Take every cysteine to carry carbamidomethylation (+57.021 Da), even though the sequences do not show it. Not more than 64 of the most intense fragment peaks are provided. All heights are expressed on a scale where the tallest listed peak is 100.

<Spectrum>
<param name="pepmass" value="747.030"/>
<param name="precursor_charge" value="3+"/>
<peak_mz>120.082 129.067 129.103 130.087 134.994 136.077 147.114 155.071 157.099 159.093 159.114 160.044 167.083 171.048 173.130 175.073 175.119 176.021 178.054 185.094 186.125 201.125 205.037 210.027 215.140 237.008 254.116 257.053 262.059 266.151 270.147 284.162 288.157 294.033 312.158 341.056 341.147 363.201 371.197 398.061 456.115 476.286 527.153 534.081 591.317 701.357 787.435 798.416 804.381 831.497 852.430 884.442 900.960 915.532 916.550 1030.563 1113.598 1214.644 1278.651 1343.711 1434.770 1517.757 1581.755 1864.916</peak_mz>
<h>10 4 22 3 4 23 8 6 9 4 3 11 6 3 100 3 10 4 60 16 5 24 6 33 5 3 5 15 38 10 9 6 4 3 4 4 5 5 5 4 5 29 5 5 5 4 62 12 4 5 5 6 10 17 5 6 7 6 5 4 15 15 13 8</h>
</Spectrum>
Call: SISSPSVSSETM[+15.9949]DKPVDLSTR (very strong, 99%)
Modifications: oxidation on M12
Elemental formula: C91H155N25O38S
Bonds covered: 13 of 20
Species: Homo sapiens
Measured neutral mass: 2238.068 Da
Peak identities: [(173.13, "a_2"), (787.44, "y_7"), (476.29, "y_4"), (201.13, "b_2"), (915.53, "y_8"), (1517.76, "y_14-CH4SO"), (1581.76, "y_14"), (266.15, "internal-PSV-H2O"), (175.12, "y_1"), (270.15, "b_3-H2O"), (1864.92, "y_17"), (1113.60, "y_10-CH4SO"), (1030.56, "y_9"), (1214.64, "y_11-CH4SO"), (284.16, "internal-PSV"), (884.44, "y_16^2+"), (591.32, "y_5"), (363.20, "y_3"), (852.43, "y_16-CH4SO^2+"), (371.20, "internal-SPSV"), (1278.65, "y_11"), (288.16, "b_3"), (312.16, "internal-PVD")]

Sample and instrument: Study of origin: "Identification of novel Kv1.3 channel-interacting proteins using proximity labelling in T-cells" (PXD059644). The analysed material came from Homo sapiens. The enzyme used for digestion was trypsin. Mass spectrometer: Q Exactive. Where isotope peaks gave a fragment's charge, it was converted to its singly charged m/z.